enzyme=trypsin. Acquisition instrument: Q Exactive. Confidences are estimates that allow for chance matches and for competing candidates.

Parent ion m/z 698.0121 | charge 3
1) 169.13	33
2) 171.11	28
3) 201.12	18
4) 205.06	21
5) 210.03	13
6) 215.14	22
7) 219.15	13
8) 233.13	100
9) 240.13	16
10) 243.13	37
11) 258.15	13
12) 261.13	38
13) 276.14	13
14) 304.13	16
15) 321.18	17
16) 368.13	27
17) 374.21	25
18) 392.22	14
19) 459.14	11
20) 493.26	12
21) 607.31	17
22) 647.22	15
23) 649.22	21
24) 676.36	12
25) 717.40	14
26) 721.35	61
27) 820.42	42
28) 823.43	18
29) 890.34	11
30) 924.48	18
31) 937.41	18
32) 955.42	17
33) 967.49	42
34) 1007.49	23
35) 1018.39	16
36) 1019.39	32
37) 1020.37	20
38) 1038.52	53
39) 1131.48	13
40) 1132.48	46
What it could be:
#1 AVSIM(+15.99)KAC(+47.98)SVAFVNNTASSK (85%)
Chemical formula: C86H146N24O32S2; Calculated mass: 2090.9976 Da; Error: +8.0 ppm; Measured neutral mass: 2091.014 Da; Order not shown by the fragments: A1-V2, I4-A7, C8-S9, S18-K20
What each peak is: 721.35 = y7; 1038.52 = y10; 967.49 = y9; 820.42 = y8; 171.11 = b2; 937.41 = b9-H2O; 321.18 = y3; 955.42 = b9; 607.31 = y6; 240.13 = b3-H2O; 717.40 = b7; 392.22 = y4; 258.15 = b3; 493.26 = y5